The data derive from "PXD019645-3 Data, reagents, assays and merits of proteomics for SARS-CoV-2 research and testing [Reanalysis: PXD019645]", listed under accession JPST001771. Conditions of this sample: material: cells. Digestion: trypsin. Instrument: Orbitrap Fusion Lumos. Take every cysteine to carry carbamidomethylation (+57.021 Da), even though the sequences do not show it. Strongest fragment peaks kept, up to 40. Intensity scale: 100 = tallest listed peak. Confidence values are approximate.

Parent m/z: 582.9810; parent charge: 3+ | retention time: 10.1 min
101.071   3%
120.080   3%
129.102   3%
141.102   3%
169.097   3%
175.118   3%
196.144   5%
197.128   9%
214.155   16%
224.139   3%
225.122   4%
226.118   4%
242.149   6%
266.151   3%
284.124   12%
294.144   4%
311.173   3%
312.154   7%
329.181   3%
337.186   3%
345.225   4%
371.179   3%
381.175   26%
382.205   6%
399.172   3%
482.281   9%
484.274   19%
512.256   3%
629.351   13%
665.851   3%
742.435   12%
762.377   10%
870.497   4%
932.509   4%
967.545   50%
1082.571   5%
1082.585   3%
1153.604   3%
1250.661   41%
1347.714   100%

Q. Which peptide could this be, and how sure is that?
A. QLSAPPADPQLFHVAR
Estimated confidence: confident, 99%
Alternative assignments: nothing close

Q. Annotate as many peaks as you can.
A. 101.071 -> a1, 120.080 -> Imm-F, 141.102 -> AP-CO internal, 169.097 -> AP internal, 175.118 -> y1, 214.155 -> a2, 224.139 -> b2-H2O, 225.122 -> b2-NH3, 226.118 -> PQ internal, 242.149 -> b2, 266.151 -> APP internal, 284.124 -> PAD internal, 311.173 -> b3-H2O, 312.154 -> b3-NH3, 329.181 -> b3, 337.186 -> APPA internal, 345.225 -> y3, 381.175 -> PPAD internal, 382.205 -> b4-H2O, 482.281 -> y4, 484.274 -> y8(2+), 629.351 -> y5, 665.851 -> y12-NH3(2+), 742.435 -> y6, 762.377 -> b8-H2O, 870.497 -> y7, 967.545 -> y8, 1082.571 -> y9, 1153.604 -> y10, 1250.661 -> y11, 1347.714 -> y12

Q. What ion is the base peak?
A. m/z 1347.714 is assigned as y12, that is, the last 12 residues (PPADPQLFHVAR), charge 1+.

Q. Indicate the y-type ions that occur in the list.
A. y1, y3, y4, y5, y6, y7, y8, y9, y10, y11 and y12.